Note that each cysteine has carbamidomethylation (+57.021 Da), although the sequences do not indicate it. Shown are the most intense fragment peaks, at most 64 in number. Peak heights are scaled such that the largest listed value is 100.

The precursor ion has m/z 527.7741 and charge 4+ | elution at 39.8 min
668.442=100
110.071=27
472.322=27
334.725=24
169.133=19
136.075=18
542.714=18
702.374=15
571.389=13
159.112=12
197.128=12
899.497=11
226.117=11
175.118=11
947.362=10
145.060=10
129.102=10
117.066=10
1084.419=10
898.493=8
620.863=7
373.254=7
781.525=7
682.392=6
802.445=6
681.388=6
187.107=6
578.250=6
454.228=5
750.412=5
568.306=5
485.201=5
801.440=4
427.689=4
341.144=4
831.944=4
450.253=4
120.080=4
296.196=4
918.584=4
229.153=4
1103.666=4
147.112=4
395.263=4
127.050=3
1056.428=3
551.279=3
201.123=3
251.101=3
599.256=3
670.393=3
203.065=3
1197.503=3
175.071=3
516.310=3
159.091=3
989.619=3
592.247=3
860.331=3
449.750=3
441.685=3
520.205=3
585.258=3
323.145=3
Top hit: GSVSDYCVHNAHIPVVVVR 0.99
Modified residues: only the fixed ones; Formula: C92H146N28O27S; Precursor mass error: +1.9 ppm; Cleavages seen: 14 of 18; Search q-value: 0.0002; Protein match: Uncharacterized protein LOC116304096 (LOC116304096, A0A6P8IR66); Observed mass: 2107.067 Da; Peptide ends: one end was not made by the enzyme; Stretches of unproven order: G1-S2, V3-D5
Ion assignments:
y1 +R: 175.118
y3 +VV: 373.254
y4 +V: 472.322
y5 +V: 571.389
y6 +P: 668.442
y6^2+: 334.725
y7 +I: 781.525
y8 +H: 918.584
y9 +A: 989.619
y10 +N: 1103.666
y11^2+ +H: 620.863
y12^2+ +V: 670.393
y13^2+ +C: 750.412
y14^2+ +Y: 831.944
b2 +GS: 145.060
b2-H2O: 127.050
b3-H2O: 226.117
a2: 117.066
int SV-CO: 159.112
int PV-CO: 169.133
int SD-CO: 175.071
int SV: 187.107
int PV: 197.128
int SD: 203.065
int PVV: 296.196
int HNA: 323.145
int PVVV: 395.263
Imm-H: 110.071
Imm-Y: 136.075

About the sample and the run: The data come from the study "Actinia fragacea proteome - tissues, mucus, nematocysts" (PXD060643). Origin (species): Actinia fragacea. The sample: extract: SDT buffer protein extract, trypsin digest. Proteins were subjected to digestion with trypsin. Note that the instrument was Q Exactive HF.